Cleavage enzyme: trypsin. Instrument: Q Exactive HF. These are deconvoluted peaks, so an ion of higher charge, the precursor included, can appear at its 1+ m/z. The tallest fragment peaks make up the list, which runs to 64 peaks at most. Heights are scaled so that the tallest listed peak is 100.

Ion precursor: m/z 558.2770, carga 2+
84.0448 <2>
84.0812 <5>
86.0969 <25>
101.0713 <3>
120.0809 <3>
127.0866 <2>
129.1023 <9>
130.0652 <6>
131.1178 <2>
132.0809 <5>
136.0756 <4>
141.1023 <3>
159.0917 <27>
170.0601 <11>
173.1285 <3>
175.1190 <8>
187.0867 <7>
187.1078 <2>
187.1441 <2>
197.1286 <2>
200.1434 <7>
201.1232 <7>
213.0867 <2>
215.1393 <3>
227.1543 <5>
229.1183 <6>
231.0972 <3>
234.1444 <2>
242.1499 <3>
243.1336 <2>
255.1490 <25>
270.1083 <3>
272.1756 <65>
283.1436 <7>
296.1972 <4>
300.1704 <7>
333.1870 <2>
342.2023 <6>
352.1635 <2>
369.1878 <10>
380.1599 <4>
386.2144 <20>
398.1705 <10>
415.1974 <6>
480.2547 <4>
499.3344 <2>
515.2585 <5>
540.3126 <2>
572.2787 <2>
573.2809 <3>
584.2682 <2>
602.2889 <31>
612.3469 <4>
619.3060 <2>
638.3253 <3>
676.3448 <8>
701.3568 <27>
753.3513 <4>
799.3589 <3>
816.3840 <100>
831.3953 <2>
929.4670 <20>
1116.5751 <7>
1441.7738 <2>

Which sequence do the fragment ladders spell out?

Precursor neutral mass is 1114.539 Da (m/z 558.2770, charge state 2+).

y-ion series, C-terminus onward, starting at 19.018 (water plus a proton):
y1 175.1190: +156.1012 = R
y3 386.2144: +211.0954 = a gap that could be N + P
y4 515.2585: +129.0441 = E
y5 602.2889: +87.0304 = S
y6 701.3568: +99.0679 = V
y7 816.3840: +115.0272 = D
y8 929.4670: +113.0830 = L/I
Subtracting the last y ion from MH+: 186.08 = W

b series read N-terminus first; origin at a proton (1.007):
b2 300.1704: +299.1631 = a gap that could be L/I + W
b3 415.1974: +115.0270 = D

What the steps support is WLDVSE(211.0954 Da)R; they leave the rest open. Mass does not tell L from I, so L stands for either.

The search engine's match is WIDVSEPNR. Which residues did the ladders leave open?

211.0954 = PN (calculated 211.096)
Whole peptide: calculated 1114.541 Da, measured 1114.539.

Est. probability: 0.99
Ion assignments:
imm. E-18: 84.0448
imm. L/I: 86.0969
imm. W: 159.0917
y1: 175.1190
int(VS): 187.1078
int(ID-28): 201.1232
int(ID): 229.1183
a2: 272.1756
b2: 300.1704
y3-17: 369.1878
y3: 386.2144
b3: 415.1974
y4: 515.2585
y5: 602.2889
y6: 701.3568
y7-17: 799.3589
y7: 816.3840
y8: 929.4670